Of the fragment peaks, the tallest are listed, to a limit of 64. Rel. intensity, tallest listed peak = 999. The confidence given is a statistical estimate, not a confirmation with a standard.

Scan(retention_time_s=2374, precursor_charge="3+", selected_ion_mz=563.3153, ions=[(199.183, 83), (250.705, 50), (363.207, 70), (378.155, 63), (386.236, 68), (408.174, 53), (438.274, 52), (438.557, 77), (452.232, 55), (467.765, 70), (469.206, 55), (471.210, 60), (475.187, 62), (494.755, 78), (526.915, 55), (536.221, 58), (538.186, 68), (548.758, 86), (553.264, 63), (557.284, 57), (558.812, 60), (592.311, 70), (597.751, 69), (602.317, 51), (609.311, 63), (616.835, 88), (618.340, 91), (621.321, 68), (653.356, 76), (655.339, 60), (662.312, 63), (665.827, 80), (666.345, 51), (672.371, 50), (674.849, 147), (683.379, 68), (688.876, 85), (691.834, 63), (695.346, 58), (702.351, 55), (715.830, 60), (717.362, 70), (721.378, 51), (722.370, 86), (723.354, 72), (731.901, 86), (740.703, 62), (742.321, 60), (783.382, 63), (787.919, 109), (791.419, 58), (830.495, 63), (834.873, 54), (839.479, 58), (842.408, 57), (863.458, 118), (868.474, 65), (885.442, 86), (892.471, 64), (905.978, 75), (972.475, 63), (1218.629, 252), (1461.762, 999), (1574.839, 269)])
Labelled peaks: 621.321 = y5, 863.458 = y7 +EL, 674.849 = y12 2+, 1461.762 = y13 +L, 1574.839 = y14 +I, 787.919 = y14 2+, 665.827 = y12-H2O 2+, 722.370 = y13-H2O 2+, 199.183 = a2
Match: IILENGGKELMTEIK (confidence 80%)
Measured neutral mass: 1686.924 Da

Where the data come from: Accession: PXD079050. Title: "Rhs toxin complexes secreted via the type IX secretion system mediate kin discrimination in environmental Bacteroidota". organism=Chryseobacterium nematophagum. Recorded for this sample: material: culture supernatant (secreted proteins); time: overnight culture; extract: TCA precipitation. The proteins underwent trypsin digestion. For these measurements the instrument was timsTOF HT.